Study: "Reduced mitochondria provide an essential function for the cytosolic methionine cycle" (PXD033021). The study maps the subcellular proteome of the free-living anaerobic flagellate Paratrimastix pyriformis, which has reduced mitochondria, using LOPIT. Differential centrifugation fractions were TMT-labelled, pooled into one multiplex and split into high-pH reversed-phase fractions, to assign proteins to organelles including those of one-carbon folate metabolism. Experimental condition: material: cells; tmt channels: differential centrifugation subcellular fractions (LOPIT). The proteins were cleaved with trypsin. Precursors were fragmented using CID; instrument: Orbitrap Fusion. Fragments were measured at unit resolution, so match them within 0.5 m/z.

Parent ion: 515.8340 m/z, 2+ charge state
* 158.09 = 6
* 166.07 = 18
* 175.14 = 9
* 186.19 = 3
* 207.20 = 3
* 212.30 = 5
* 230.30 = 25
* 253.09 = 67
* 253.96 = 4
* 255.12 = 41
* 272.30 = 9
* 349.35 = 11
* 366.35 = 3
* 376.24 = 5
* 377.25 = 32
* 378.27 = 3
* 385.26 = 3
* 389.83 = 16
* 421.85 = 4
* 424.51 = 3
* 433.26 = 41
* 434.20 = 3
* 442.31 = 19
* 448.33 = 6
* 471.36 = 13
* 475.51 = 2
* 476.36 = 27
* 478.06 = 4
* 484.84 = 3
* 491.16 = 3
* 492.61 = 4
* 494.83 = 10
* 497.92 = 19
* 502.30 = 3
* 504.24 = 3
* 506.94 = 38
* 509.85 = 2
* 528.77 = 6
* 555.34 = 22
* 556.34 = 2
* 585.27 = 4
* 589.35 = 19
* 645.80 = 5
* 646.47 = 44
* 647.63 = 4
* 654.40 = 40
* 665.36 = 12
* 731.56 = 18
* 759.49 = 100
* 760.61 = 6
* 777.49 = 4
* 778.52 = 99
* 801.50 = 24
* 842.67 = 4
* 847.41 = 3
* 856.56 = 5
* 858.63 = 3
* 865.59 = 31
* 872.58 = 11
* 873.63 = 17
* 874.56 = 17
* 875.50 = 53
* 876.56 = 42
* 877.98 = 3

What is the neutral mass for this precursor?
1029.653 Da = 2 × (m/z − 1.00728).

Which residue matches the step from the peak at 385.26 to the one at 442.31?
Here the gap is 57.05, a match for glycine (G) with its residue mass of 57.02.

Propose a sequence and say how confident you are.
(tmt)-FVLGLPR
Chance of being right: 99%

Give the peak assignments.
175.14 is y1, 272.30 is y2, 385.26 is y3, 442.31 is y4, 555.34 is y5, 654.40 is y6, 377.25 is b1, 476.36 is b2, 589.35 is b3, 646.47 is b4, 759.49 is b5, 856.56 is b6, 158.09 is y1-NH3, 255.12 is y2-NH3, 349.35 is a1, 448.33 is a2, 506.94 is precursor-H2O 2+, 378.27 is b1 13C, 556.34 is y5 13C, 647.63 is b4 13C, 760.61 is b5 13C

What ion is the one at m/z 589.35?
The ion b3 accounts for m/z 589.35: the first 3 residues (FVL), charge 1+.

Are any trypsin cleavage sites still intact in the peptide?
Zero missed sites.

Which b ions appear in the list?
b1, b2, b3, b4, b5 and b6.